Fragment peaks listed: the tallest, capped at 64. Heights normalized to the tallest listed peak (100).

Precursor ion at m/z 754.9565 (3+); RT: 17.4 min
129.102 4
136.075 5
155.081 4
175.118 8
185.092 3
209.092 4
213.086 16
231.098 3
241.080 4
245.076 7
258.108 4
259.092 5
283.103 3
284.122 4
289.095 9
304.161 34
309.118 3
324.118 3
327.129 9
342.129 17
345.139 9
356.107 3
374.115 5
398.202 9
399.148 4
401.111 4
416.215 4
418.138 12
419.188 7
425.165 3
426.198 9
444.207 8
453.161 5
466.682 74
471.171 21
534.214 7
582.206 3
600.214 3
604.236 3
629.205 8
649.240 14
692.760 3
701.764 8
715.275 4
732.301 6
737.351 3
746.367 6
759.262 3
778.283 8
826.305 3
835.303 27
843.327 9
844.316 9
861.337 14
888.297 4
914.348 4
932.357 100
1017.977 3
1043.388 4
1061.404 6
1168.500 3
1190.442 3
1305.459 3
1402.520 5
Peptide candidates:
* ETNVC(cam)QEPDEEPGEDDDER | 99%
Formula: C87H131N25O44S
Monoisotopic mass: 2261.8502 Da
Mass error: -1.1 ppm
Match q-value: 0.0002
Precursor neutral mass: 2261.848 Da
Stretches of unproven order: E1-T2
Annotation:
129.102 4 none
136.075 5 none
155.081 4 internal PG
175.118 8 y1
185.092 3 none
209.092 4 none
213.086 16 b2-H2O
231.098 3 b2
241.080 4 internal EE-H2O
245.076 7 internal DE
258.108 4 internal QE
259.092 5 internal EE
283.103 3 none
284.122 4 internal EPG
289.095 9 internal C(cam)Q
304.161 34 y2
309.118 3 none
324.118 3 internal EPD-H2O
327.129 9 b3-H2O
342.129 17 internal EPD
345.139 9 b3
356.107 3 internal DEE-H2O
374.115 5 internal DEE
398.202 9 none
399.148 4 internal PGED
401.111 4 none
416.215 4 a4
418.138 12 internal C(cam)QE
419.188 7 y3
425.165 3 none
426.198 9 b4-H2O
444.207 8 b4
453.161 5 none
466.682 74 y8^2
471.171 21 internal EPDE
534.214 7 y4
582.206 3 none
600.214 3 none
604.236 3 b5
629.205 8 internal PGEDDD
649.240 14 y5
692.760 3 y12-H2O^2
701.764 8 y12^2
715.275 4 b6-NH3
732.301 6 b6
737.351 3 none
746.367 6 none
759.262 3 none
778.283 8 y6
826.305 3 none
835.303 27 y7
843.327 9 b7-H2O
844.316 9 b7-NH3
861.337 14 b7
888.297 4 none
914.348 4 y8-H2O
932.357 100 y8
1017.977 3 none
1043.388 4 y9-H2O
1061.404 6 y9
1168.500 3 none
1190.442 3 y10
1305.459 3 y11
1402.520 5 y12

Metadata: The peptides result from digestion with trypsin. Fragmentation technique: HCD.